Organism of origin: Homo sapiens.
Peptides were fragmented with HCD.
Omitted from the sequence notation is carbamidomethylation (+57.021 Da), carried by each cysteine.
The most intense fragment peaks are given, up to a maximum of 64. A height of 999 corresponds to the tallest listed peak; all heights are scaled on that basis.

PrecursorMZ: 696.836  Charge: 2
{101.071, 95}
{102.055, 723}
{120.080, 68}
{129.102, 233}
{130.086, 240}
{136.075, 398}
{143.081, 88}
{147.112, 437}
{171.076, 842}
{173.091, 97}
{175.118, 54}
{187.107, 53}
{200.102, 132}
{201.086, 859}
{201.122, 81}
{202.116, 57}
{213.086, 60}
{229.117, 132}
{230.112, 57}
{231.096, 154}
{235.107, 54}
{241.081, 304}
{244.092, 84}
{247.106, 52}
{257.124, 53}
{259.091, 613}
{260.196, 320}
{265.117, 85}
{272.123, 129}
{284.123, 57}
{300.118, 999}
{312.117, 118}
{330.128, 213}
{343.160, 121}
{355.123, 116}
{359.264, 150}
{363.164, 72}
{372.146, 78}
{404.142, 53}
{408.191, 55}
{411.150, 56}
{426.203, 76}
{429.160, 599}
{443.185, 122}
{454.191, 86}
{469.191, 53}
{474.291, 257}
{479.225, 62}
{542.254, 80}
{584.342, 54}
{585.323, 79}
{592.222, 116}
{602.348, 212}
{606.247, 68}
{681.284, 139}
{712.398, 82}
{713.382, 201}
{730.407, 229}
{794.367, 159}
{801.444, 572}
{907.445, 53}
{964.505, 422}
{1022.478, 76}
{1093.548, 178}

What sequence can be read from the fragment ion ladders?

The uncharged mass of the precursor at m/z 696.836 (2+) is 1391.657 Da.

y ions read from the C-terminal end; the starting point is water plus a proton (19.018):
y1 147.112: +128.094 = K
y2 260.196: +113.084 = L/I
y3 359.264: +99.068 = V
y4 474.291: +115.027 = D
y5 602.348: +128.057 = Q
y6 730.407: +128.059 = Q
y7 801.444: +71.037 = A
y8 964.505: +163.061 = Y
y9 1093.548: +129.043 = E
Whole peptide (MH+) minus the last y ion: 299.12 = an unresolved gap

Stepping through the b ions from the N-terminus, beginning from a proton (1.007):
b? 171.076: +170.069 = an unresolved gap
b? 300.118: +129.042 = E
b? 429.160: +129.042 = E
b? 592.222: +163.062 = Y

So far the sequence reads [170.069]EEYAQQDVLK, with masses in place of the unread parts. L is written for L/I.

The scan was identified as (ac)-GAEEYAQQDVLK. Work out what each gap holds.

170.069 Da is (ac)-GA, whose residues add up to 170.069.
The peptide's calculated mass is 1391.657 Da.

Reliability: 99%
Ions assigned:
101.071 Q immonium
102.055 E immonium
129.102 y1-H2O
130.086 y1-NH3
136.075 Y immonium
143.081 a2
147.112 y1
171.076 b2
173.091 internal-AE-CO
200.102 internal-AQ
201.086 internal-AE
231.096 internal-EE-CO
235.107 internal-YA
241.081 internal-EE-H2O
244.092 internal-QD
257.124 internal-QQ
259.091 internal-EE
260.196 y2
272.123 a3
300.118 b3
312.117 internal-AEE-H2O
330.128 internal-AEE
343.160 internal-QDV
359.264 y3
363.164 internal-YAQ
411.150 b4-H2O
429.160 b4
443.185 internal-AQQD
474.291 y4
584.342 y5-H2O
585.323 y5-NH3
592.222 b5
602.348 y5
712.398 y6-H2O
713.382 y6-NH3
730.407 y6
801.444 y7
964.505 y8
1093.548 y9